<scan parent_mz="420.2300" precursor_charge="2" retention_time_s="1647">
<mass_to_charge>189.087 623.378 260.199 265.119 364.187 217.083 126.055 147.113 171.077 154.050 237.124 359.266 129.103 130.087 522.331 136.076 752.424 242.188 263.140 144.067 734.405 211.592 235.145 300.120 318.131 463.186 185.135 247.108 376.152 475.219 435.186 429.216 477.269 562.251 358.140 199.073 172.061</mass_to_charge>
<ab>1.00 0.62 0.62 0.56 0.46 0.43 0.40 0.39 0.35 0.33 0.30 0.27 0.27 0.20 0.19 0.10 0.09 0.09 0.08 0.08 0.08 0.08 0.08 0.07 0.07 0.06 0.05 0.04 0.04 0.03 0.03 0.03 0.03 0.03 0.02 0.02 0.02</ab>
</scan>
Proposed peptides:
#1 SETYVLK (high)
Mods: none | Chemical formula: C38H62N8O13 | Error: +2.2 ppm | Matched intensity: 80% | Protein match: Large ribosomal subunit protein bL25 (rplY, Q57BY2) | Protein positions: 2-8 | Neutral mass: 838.445 Da
Peak labels:
147.113	y1+
260.199	y2+
359.266	y3+
522.331	y4+
623.378	y5+
752.424	y6+
217.083	b2+
318.131	b3+
129.103	y1-H2O+
130.087	y1-NH3+
242.188	y2-H2O+
734.405	y6-H2O+
199.073	b2-H2O+
300.120	b3-H2O+
463.186	b4-H2O+
562.251	b5-H2O+
189.087	a2+
235.145	int YV-CO
237.124	int TY-CO
247.108	int TY-H2O
263.140	int YV
265.119	int TY
364.187	int TYV
136.076	imm(Y)

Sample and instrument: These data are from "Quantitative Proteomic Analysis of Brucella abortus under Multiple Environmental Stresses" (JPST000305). In terms of species, the sample is from Brucella abortus. Cells were washed, sonicated in lysis buffer, then proteins were reduced, alkylated and trypsin-digested in solution. Nano-LC C18, 195 min gradient, Q Exactive HF, data-dependent top-15 HCD, label-free quantification with Proteome Discoverer/SEQUEST. Sample details: strain: 104-M; material: cells. Digest: trypsin.